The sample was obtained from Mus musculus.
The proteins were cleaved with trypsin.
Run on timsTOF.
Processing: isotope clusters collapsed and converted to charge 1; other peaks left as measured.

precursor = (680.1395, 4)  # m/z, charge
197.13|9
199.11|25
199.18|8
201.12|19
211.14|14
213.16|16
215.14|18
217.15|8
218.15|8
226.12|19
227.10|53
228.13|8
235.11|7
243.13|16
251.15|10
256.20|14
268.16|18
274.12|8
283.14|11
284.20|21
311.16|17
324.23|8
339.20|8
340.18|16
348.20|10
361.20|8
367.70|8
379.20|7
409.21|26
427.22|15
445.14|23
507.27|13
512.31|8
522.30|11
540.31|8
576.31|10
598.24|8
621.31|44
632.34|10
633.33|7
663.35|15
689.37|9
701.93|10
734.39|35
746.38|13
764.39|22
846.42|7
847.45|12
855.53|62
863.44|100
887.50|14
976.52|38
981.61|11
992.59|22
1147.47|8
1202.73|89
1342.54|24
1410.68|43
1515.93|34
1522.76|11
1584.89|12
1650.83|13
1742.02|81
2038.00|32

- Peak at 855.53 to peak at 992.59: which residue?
  Gap: 137.06 | Match: histidine (H) | Residue mass: 137.06

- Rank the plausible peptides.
  HLQQNIEIPEISLPIHPIITNVAK
Est. probability: 99%

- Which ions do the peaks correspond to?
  [(218.15, "y2"), (855.53, "y8"), (992.59, "y9"), (1202.73, "y11"), (701.93, "y13 2+"), (1515.93, "y14"), (1742.02, "y16"), (251.15, "b2"), (379.20, "b3"), (507.27, "b4"), (621.31, "b5"), (311.16, "b5 2+"), (734.39, "b6"), (367.70, "b6 2+"), (863.44, "b7"), (976.52, "b8"), (201.12, "y2-NH3"), (361.20, "b3-H2O"), (846.42, "b7-NH3"), (197.13, "int(IT-H2O)"), (199.11, "int(PE-CO)"), (211.14, "int(IP)"), (215.14, "int(IT)"), (227.10, "int(PE)"), (228.13, "int(NI)"), (243.13, "int(IE)"), (324.23, "int(LPI)"), (340.18, "int(EIP)"), (348.20, "int(PIH)"), (427.22, "int(PEIS)")]